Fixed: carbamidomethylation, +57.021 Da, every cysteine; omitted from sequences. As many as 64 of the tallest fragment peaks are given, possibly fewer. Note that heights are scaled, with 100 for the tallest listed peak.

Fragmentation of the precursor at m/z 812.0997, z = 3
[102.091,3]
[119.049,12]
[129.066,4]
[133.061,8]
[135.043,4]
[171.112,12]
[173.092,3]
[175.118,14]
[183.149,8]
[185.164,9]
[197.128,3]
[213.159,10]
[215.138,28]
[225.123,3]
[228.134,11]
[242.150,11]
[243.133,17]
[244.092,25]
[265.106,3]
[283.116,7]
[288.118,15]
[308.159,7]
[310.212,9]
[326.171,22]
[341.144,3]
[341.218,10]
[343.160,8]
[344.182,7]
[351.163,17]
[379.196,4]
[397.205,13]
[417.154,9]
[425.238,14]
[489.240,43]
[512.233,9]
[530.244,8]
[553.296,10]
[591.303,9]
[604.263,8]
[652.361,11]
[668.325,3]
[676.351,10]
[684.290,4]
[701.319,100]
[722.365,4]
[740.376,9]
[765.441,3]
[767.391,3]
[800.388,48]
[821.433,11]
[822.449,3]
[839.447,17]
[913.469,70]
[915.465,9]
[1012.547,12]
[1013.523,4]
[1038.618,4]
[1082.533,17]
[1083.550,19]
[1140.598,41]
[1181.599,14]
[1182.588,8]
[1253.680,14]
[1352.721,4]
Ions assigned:
175.118 y1
489.240 y4
604.263 y5
701.319 y6
351.163 y6++
800.388 y7
913.469 y8
1012.547 y9
1140.598 y11
1253.680 y12
243.133 b2
344.182 b3
530.244 b5
740.376 b7
839.447 b8
1082.533 b10
1181.599 b11
684.290 y6-NH3
225.123 b2-H2O
326.171 b3-H2O
397.205 b4-H2O
512.233 b5-H2O
722.365 b7-H2O
821.433 b8-H2O
215.138 a2
129.066 int. GA
171.112 int. IG
173.092 int. TA
185.164 int. LV-CO
197.128 int. VP
213.159 int. LV
228.134 int. QV
242.150 int. IGA
244.092 int. DQ
288.118 int. TAD
310.212 int. PLV
341.144 int. PDQ
341.218 int. QVI
343.160 int. VDQ
425.238 int. DPLV
553.296 int. PLVDQ
652.361 int. PLVDQV
Best match: ELTADPLVDQVIGAVIVPDQGER (99%)
Theoretical neutral mass: 2433.2751 Da
Matched intensity: 83%
Bonds covered: 15 of 22
Stretches of unproven order: E1-L2, A4-D5, P6-L7, D9-Q10, G13-A14, Q20-E22

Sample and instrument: The protease used was trypsin. Instrument and fragmentation method: orbitrap, HCD.